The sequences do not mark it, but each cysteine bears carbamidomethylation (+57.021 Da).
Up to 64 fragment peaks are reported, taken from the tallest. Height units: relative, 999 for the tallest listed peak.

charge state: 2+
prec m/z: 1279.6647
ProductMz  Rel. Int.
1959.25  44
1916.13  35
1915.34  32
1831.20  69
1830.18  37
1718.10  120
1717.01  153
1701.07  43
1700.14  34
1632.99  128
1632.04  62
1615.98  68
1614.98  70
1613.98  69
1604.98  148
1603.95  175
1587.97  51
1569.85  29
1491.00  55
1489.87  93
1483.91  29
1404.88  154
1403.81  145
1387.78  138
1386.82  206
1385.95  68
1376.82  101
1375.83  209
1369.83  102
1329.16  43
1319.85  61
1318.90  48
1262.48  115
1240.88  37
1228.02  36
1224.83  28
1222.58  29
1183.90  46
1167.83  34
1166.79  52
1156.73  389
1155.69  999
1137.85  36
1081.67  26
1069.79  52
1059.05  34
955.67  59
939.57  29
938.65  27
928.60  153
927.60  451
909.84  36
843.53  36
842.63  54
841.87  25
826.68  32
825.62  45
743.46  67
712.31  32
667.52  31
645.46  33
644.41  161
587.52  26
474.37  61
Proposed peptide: MLNEIQILNNGYPMPSVGLGVYK[Label:13C(6)15N(2)]
Match confidence: 99%
Theoretical neutral mass: 2557.3164 Da; Precursor error: -0.6 ppm; Explained intensity: 77%; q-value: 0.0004; Taxon: Staphylococcus aureus; Precursor neutral mass: 2557.315 Da; Stretches of unproven order: M1-Q6, P13-M14, P15-S16, G20-K23
Assigned peaks: 1155.69 [y_11] | 927.60 [y_9] | 1156.73 [y_11 13C] | 1375.83 [y_13] | 1386.82 [b_12-NH3] | 1603.95 [y_15] | 644.41 [y_6] | 1404.88 [b_12 13C] | 928.60 [y_9 13C] | 1717.01 [y_16] | 1604.98 [y_15 13C] | 1403.81 [b_12] | 1387.78 [b_12-NH3 13C] | 1718.10 [y_16 13C] | 1376.82 [y_13 13C] | 1489.87 [y_14] | 1613.98 [b_14-H2O] | 743.46 [y_7] | 474.37 [y_4] | 955.67 [b_8] | 1491.00 [y_14 13C] | 842.63 [b_7] | 1069.79 [b_9] | 1166.79 [b_10-NH3] | 1318.90 [y_12] | 825.62 [b_7-NH3] | 1240.88 [b_11] | 1830.18 [y_17] | 843.53 [b_7 13C] | 1137.85 [y_11-H2O] | 1167.83 [b_10-NH3 13C] | 645.46 [y_6 13C] | 712.31 [b_6-NH3] | 1483.91 [b_13-NH3] | 938.65 [b_8-NH3] | 587.52 [y_5]

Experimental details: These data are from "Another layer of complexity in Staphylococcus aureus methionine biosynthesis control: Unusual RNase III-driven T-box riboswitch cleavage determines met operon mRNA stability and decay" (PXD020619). Sample: Staphylococcus aureus subsp. aureus str. Newman. Sample details: strain: Newman; material: cells; medium: chemically defined medium without methionine; treatment: methionine addition after methionine deprivation; dose: 10 mM methionine. Proteins were subjected to digestion with trypsin. Fragment masses are of low resolution, good to about 0.5 m/z.